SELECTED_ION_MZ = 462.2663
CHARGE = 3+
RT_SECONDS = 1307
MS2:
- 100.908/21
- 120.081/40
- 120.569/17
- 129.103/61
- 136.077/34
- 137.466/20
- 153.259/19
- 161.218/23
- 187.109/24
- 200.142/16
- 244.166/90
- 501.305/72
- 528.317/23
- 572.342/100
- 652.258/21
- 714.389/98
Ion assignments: y2 +PK at 244.166 | y5 +GSL at 501.305 | y6 +A at 572.342 | b2 +AK at 200.142 | b6 at 528.317 | b8 +AD at 714.389 | y1-H2O at 129.103
Possible identities:
#1 AKTGGLADVAGSLPK - 90%
Molecular formula: C60H105N17O20 | Monoisotopic mass: 1383.7722 Da | Precursor error: +3.5 ppm | Cleavages seen: 6 of 14 | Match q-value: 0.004 | Neutral mass: 1383.777 Da | Specificity: one end was not made by the enzyme

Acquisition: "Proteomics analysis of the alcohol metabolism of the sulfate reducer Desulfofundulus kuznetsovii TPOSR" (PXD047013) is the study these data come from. In terms of species, the sample is from Desulfofundulus sp. TPOSR. Sample details: strain: TPOSR (DSM 110707); genome: GCF_011393055.1; material: cells; treatment: methanol (20 mM) as electron donor; time: mid-exponential phase. The protease here was trypsin. The measurements used Orbitrap Exploris 480 as the mass spectrometer and HCD for fragmentation.